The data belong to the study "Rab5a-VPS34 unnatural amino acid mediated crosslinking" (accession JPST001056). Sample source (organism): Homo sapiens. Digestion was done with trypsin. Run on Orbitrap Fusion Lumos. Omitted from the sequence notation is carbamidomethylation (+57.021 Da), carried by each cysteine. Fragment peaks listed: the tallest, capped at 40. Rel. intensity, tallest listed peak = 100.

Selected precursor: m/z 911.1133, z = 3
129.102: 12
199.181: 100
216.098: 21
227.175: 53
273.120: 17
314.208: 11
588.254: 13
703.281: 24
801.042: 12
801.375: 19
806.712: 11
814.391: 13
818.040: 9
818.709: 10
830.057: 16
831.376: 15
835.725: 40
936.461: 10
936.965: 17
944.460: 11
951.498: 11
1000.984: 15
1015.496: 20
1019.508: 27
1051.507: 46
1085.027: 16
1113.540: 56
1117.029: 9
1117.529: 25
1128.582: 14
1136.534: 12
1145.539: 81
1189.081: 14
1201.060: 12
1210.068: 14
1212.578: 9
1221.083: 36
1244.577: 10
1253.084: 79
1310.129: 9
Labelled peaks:
588.254 y4
703.281 y5
831.376 y6
944.460 y7
1015.496 y8
1128.582 y9
936.461 y15++
1000.984 y16++
1051.507 y17++
1117.029 y18++
1145.539 y19++
806.712 y20+++
1253.084 y21++
835.725 y21+++
227.175 b2
314.208 b3
129.102 y1-H2O
951.498 y8-CH4SO
1019.508 y17-CH4SO++
1085.027 y18-CH4SO++
1113.540 y19-CH4SO++
1136.534 y19-H2O++
1201.060 y20-NH3++
1221.083 y21-CH4SO++
1244.577 y21-NH3++
199.181 a2
216.098 internal SQ
273.120 internal SQG
936.965 y15++ isotope
1117.529 y18++ isotope
Sequences that fit: {"LLSQGMTEEEEDKLLALKDFM[+15.9949]M[+15.9949]K": "confident"}
Modifications: oxidation on M21 and oxidation on M22
Formula: C117H195N27O41S3
Theoretical neutral mass: 2730.3166 Da
Backbone bonds with an ion: 13 of 22
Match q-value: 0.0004
From protein: Phosphoinositide 3-kinase regulatory subunit 4 (PIK3R4, Q99570)
Observed mass: 2730.318 Da